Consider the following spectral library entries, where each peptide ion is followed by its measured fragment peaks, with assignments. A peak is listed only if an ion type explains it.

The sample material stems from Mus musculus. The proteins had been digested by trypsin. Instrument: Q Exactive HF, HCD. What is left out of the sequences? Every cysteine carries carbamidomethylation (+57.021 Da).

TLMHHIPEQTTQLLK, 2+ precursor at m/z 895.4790
129.102 493 <y1-H2O+>
147.113 164 <y1+>
215.138 159 <b2+>
227.176 165 <internal-LL>
260.197 132 <y2+>
483.238 440 <b4+>
592.305 229 <a5+>
620.297 615 <b5+>
709.341 189 <b12++>
733.379 824 <b6+>
1057.579 1000 <y9+>
1170.678 153 <y10+>
1307.718 234 <y11+>
Posterior probability: 99%

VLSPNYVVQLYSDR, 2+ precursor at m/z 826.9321
136.075 794 <Y immonium>
175.118 883 <y1+>
185.164 673 <a2+>
213.159 610 <b2+>
341.218 198 <internal-VQL>
375.163 453 <internal-PNY>
377.178 216 <y3+>
462.199 213 <internal-SPNY>
540.238 223 <y4+>
653.326 261 <y5+>
781.379 463 <y6+>
880.449 1000 <y7+>
979.517 766 <y8+>
1256.616 234 <y10+>
1440.706 314 <y12+>
Posterior probability: 99%

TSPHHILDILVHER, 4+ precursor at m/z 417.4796
158.092 95 <y1-NH3+>
161.092 774 <a2+>
175.118 808 <y1+>
189.087 224 <b2+>
199.180 206 <internal-IL-CO>
201.123 240 <internal-LD-CO>
207.124 117 <internal-PH-CO>
221.113 341 <y3++>
223.155 355 <internal-HI-CO>
227.174 82 <internal-IL>
229.118 106 <internal-LD>
235.118 573 <internal-PH>
237.135 105 <internal-VH>
251.150 231 <internal-HI>
267.108 92 <internal-HE>
270.648 127 <y4++>
275.123 180 <internal-HH>
304.162 238 <y2+>
327.188 107 <y5++>
342.200 147 <internal-ILD>
372.176 180 <internal-PHH>
424.192 145 <y3-NH3+>
441.219 847 <y3+>
479.260 190 <internal-HILD>
523.264 67 <y4-NH3+>
540.287 1000 <y4+>
653.371 511 <y5+>
713.367 260 <internal-PHHILD>
766.453 146 <y6+>
881.481 231 <y7+>
994.565 234 <y8+>
1107.646 85 <y9+>
Posterior probability: 99%

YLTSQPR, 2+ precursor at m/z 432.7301
136.075 1000 <Y immonium>
157.108 13 <y1-H2O+>
158.092 54 <y1-NH3+>
175.119 357 <y1+>
187.143 18 <internal-LT-CO>
215.137 14 <internal-LT>
216.097 17 <internal-SQ>
226.118 16 <internal-QP>
249.159 331 <a2+>
255.144 169 <y2-NH3+>
272.170 98 <y2+>
277.154 41 <b2+>
383.201 15 <y3-NH3+>
400.228 52 <y3+>
487.261 122 <y4+>
570.294 14 <y5-H2O+>
588.307 580 <y5+>
701.392 135 <y6+>
Posterior probability: 99%